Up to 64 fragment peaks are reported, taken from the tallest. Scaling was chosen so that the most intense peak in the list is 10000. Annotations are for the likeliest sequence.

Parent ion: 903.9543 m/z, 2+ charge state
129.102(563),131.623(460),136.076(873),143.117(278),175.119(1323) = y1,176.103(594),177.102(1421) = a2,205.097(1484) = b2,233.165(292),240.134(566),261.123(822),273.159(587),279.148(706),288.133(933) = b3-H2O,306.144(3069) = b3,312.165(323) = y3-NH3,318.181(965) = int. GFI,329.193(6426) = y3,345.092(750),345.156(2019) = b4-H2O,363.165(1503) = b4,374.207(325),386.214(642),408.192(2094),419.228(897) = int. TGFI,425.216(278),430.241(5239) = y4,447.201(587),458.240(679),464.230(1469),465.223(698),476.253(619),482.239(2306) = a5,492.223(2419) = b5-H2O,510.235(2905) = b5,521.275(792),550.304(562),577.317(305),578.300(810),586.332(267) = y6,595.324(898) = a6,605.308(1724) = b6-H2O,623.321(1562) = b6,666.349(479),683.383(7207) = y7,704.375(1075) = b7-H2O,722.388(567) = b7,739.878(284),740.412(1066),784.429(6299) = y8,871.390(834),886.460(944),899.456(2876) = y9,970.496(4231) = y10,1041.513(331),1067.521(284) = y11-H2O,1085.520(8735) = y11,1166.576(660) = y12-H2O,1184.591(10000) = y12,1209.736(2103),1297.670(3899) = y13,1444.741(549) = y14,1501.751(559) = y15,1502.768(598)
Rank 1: GFTGFIVDADTPGVTPGR (prob. 0.99)
Calculated monoisotopic mass: 1805.8948 Da | Precursor mass error: -0.4 ppm | Share of listed intensity explained: 79% | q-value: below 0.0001 | From protein: Medium-chain specific acyl-CoA dehydrogenase, mitochondrial (NEMVEDRAFT_v1g125111, A7SNP7) | Position in protein: 185-202 | Organism: Nematostella vectensis | Observed mass: 1805.894 Da

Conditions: The sample comes from Nematostella vectensis. Peptides were generated by digestion with trypsin. Which instrument and fragmentation? Q Exactive and HCD.